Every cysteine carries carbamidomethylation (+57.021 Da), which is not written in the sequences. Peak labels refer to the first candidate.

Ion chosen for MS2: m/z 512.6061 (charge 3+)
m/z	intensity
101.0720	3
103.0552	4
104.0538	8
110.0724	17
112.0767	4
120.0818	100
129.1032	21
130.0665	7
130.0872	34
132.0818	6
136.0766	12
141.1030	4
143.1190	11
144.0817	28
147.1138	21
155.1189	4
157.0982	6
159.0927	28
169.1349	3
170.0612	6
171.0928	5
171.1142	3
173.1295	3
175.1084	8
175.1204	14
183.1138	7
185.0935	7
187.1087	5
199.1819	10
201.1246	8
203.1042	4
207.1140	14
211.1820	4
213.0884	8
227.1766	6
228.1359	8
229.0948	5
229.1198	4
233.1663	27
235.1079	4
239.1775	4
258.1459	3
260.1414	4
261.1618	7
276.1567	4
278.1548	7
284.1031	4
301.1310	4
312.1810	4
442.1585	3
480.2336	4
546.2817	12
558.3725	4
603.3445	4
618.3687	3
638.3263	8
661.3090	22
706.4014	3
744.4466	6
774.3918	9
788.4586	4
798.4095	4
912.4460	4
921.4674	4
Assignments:
147.1138 → y1
278.1548 → y2
480.2336 → y4
706.4014 → y6
638.3263 → y11 2+
261.1618 → b2
129.1032 → y1-H2O
130.0872 → y1-NH3
233.1663 → a2
442.1585 → PDND internal
104.0538 → immonium M
120.0818 → immonium F
Best candidate: LFPDNDKLLAMMK (90%)
PTMs: none
Formula: C69H114N16O19S2
Precursor error: +5.0 ppm
Matched intensity: 40%
Bond coverage: 5 of 12
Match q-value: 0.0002
Source protein: Eukaryotic translation initiation factor 3 subunit C (NIP1, Q5AML1)
Precursor neutral mass: 1534.796 Da
Stretches of unproven order: L1-F2, P3-K7, A10-M11
Further peaks fit a co-eluting peptide: TTWNNFIDSFHR/3 at m/z 513.25, with y1 175.1204, b2 203.1042, y2 312.1810, y4 546.2817, y5 661.3090, y6 774.3918, y7 921.4674

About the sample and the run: The analysed material came from Candida albicans. The sample: material: isolated mitochondria; extract: FASP trypsin digest. The protease here was trypsin. Instrument used: LTQ Orbitrap Elite. Fragmentation used: HCD.